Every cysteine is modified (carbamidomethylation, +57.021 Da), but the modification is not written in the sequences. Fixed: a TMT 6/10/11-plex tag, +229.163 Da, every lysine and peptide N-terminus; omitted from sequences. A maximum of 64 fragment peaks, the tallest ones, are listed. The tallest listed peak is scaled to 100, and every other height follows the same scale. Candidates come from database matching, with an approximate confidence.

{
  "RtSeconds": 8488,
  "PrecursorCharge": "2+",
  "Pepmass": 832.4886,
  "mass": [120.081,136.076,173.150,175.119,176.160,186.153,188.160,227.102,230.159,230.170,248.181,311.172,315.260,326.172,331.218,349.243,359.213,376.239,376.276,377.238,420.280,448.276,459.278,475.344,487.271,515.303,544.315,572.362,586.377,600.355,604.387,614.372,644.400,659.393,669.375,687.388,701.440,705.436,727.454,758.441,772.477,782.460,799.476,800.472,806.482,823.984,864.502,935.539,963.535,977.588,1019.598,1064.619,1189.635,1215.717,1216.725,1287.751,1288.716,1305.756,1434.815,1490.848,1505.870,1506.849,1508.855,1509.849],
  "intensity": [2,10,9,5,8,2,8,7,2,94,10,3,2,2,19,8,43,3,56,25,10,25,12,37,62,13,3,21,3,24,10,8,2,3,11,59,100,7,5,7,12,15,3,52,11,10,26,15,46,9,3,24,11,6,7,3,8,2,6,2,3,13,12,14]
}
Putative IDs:
1) EQISLYPEVK	high
Calculated mass: 1662.9598 Da | Backbone bonds with an ion: 9 of 9 | Protein match: NADH dehydrogenase [ubiquinone] 1 alpha subcomplex assembly factor 4 (NDUFAF4, Q9P032) | Position in protein: 42-51 | Species: Homo sapiens | Precursor neutral mass: 1662.963 Da | Order taken from the database: none
Peaks accounted for:
136.076	immonium Y
227.102	PE internal
230.170	cleaved tag
326.172	PEV internal
331.218	a1
359.213	b1
376.276	y1
459.278	a2
475.344	y2
487.271	b2
572.362	a3
586.377	y3-H2O
600.355	b3
604.387	y3
659.393	a4
669.375	b4-H2O
687.388	b4
701.440	y4
772.477	a5
782.460	b5-H2O
800.472	b5
864.502	y5
935.539	a6
963.535	b6
977.588	y6
1064.619	y7
1189.635	b8
1287.751	y9-H2O
1305.756	y9

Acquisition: Derived from Homo sapiens. Conditions of this sample: material: lung tissue; clinical group: never-smoker lung adenocarcinoma without EGFR or ALK alteration; extract: tryptic peptides, high-pH reversed-phase fraction, global proteome; fraction: 10. Enzyme used for proteolysis: trypsin. The instrument was Q Exactive, and the fragmentation method was HCD.